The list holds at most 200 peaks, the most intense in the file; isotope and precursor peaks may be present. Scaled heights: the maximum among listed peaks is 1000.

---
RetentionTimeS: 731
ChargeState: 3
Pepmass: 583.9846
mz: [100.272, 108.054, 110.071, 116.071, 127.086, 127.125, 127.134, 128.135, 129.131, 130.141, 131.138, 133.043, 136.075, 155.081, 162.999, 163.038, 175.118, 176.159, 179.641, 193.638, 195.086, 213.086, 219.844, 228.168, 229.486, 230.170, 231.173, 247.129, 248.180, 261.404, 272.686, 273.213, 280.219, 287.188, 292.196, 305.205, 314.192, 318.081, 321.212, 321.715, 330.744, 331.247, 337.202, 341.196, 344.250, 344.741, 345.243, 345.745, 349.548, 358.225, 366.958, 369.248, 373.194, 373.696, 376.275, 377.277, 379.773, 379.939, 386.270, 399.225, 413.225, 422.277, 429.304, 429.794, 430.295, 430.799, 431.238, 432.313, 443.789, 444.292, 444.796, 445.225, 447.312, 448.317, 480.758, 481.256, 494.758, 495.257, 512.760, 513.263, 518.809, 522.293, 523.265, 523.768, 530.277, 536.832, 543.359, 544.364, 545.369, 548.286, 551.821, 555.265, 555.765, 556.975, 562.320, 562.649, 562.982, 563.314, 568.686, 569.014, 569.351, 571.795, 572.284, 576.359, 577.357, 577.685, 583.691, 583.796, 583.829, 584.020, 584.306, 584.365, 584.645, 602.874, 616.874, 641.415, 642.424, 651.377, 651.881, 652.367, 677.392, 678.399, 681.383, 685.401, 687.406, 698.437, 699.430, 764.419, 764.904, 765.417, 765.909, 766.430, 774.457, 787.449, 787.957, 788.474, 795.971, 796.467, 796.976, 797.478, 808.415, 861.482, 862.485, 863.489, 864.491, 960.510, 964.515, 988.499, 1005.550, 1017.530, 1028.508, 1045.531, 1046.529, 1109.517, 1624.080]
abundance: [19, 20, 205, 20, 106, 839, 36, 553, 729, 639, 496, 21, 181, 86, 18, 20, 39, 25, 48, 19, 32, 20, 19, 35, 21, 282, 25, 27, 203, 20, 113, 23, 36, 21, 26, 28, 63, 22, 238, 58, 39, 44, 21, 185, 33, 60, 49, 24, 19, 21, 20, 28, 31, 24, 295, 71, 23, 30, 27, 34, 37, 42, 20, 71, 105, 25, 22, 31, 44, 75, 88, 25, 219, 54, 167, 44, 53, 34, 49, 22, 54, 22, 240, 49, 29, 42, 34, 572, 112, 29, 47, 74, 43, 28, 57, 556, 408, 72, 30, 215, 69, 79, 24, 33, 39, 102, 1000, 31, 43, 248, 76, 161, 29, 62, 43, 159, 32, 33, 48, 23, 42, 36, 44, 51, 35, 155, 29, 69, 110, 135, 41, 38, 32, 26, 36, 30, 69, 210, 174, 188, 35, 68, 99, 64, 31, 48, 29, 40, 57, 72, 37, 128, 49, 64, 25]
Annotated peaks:
reporter ion 127.125
reporter ion 129.131
reporter ion 130.141
y3 544.364
precursor-CH4SO+++ 562.649
reporter ion 128.135
reporter ion 131.138
precursor-CH4SO+++ M+1 562.982
y1 376.275
cleaved tag 230.170
y4++ 321.212
y2 447.312
imm Y 136.075
y4 641.415
y5 698.437
y3++ 272.686
y3 M+1 545.369
b8++ 555.265
precursor-CH4SO+++ M+2 563.314
y1 M+1 377.277
b8 1109.517
y4++ M+1 321.715
y8 1005.550
y2 M+1 448.317
b4-CH4SO 681.383
b8++ M+1 555.765
b7-CH4SO 988.499
reporter ion 127.134
y4 M+1 642.424
b4++ 373.194
b1 386.270
b6++ 445.225
cleaved tag M+1 231.173
b4++ M+1 373.696
b1++ 193.638
Proposed sequence: [+229.1629]-RPM[+15.9949]DGSYGPPAK[+229.1629]
P(correct): 99%
PTMs: a TMT 6/10/11-plex tag on the N-terminus, oxidation on M3 and a TMT 6/10/11-plex tag on K12; Elemental formula: C71[13C]8H126N18[15N]2O22S; Calculated monoisotopic mass: 1748.9285 Da; Precursor mass error: +2.0 ppm; Share of listed intensity explained: 48%; Source protein: AT-rich interaction domain 1A (ARID1A, A0A8V0YQD7); Residues: 1373-1384; Species: Gallus gallus; Precursor neutral mass: 1748.932 Da; Order taken from the database: P2-D4, G5-S6

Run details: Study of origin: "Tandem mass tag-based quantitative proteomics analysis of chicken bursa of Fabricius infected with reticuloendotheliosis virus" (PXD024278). In terms of species, the sample is from Gallus gallus. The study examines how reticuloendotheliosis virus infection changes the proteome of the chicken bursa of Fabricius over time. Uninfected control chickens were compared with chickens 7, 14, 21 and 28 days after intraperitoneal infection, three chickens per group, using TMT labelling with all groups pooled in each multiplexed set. Proteins were cut into peptides with trypsin. Instrument used: Q Exactive Plus. Fragmentation used: HCD.